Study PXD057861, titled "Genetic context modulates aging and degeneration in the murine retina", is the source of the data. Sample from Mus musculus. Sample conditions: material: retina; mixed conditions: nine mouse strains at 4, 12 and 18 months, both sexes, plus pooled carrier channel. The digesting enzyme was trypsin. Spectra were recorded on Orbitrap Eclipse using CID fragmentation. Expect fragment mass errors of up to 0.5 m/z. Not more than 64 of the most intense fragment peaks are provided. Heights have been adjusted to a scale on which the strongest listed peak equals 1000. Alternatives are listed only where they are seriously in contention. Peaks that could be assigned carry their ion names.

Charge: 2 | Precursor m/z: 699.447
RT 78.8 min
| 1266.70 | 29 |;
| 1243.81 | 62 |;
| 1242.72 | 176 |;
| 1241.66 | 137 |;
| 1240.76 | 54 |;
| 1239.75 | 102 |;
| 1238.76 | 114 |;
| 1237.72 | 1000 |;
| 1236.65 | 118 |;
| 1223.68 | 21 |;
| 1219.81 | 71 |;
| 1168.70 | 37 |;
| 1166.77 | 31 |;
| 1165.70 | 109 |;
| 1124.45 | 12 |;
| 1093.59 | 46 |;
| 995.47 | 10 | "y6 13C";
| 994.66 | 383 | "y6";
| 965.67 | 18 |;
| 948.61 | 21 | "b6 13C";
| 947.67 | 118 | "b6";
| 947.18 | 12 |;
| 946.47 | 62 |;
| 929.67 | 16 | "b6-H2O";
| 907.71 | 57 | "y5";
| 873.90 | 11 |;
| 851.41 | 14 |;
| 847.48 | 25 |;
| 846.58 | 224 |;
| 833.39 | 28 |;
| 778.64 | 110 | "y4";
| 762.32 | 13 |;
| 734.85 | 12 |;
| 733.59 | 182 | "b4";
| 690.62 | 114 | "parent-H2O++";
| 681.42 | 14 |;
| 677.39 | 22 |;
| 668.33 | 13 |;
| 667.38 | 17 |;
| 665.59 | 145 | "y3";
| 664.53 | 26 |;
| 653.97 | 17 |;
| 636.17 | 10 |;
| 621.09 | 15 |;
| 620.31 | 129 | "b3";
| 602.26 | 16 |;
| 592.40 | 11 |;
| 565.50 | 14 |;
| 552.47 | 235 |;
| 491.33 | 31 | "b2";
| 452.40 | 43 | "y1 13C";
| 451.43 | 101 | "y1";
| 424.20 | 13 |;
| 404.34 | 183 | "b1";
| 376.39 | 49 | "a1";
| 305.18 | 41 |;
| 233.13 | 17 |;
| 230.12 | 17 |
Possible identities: {"[TMTpro]-VSELTLK[TMTpro]": "65%", "[TMTpro]-VSELLTK[TMTpro]": "30%"}